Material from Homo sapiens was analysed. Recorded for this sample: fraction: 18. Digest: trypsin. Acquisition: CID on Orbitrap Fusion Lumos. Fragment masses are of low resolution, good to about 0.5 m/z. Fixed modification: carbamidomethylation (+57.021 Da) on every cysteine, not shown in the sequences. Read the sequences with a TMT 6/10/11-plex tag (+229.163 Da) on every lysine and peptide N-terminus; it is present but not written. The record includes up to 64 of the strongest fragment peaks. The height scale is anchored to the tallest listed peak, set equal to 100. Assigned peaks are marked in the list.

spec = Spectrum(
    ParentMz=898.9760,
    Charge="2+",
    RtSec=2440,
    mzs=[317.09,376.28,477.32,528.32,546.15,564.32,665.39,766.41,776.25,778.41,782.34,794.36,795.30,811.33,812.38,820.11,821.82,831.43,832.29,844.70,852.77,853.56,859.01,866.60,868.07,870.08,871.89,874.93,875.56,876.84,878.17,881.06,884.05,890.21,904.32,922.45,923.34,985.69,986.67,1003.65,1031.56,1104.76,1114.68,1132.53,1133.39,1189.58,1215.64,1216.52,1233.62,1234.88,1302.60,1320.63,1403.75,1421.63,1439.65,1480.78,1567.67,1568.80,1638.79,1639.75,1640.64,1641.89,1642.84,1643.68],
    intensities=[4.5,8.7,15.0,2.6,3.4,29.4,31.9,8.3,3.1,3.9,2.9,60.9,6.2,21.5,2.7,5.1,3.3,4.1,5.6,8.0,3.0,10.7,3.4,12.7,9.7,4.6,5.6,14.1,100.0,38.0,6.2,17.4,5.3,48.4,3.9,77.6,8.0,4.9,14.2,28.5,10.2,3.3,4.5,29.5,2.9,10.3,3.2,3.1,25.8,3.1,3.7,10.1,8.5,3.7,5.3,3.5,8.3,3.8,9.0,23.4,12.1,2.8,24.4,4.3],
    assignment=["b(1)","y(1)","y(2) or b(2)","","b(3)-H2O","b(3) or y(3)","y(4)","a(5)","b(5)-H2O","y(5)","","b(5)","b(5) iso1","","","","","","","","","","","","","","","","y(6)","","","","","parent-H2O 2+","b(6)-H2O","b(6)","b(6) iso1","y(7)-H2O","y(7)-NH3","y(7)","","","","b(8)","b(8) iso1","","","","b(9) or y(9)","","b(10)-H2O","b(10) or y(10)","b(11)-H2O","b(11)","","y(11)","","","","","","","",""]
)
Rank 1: SCSTEQPLTSTK
Probability: 0.99
Modified residues: only the fixed ones | Elemental formula: C69[13C]8H131N17[15N]2O27S | Monoisotopic mass: 1795.9392 Da | Mass error: -1.0 ppm | Intensity explained: 63% | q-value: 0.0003 | From protein: Glutamine and serine-rich protein 1 (QSER1, Q2KHR3) | Observed mass: 1795.937 Da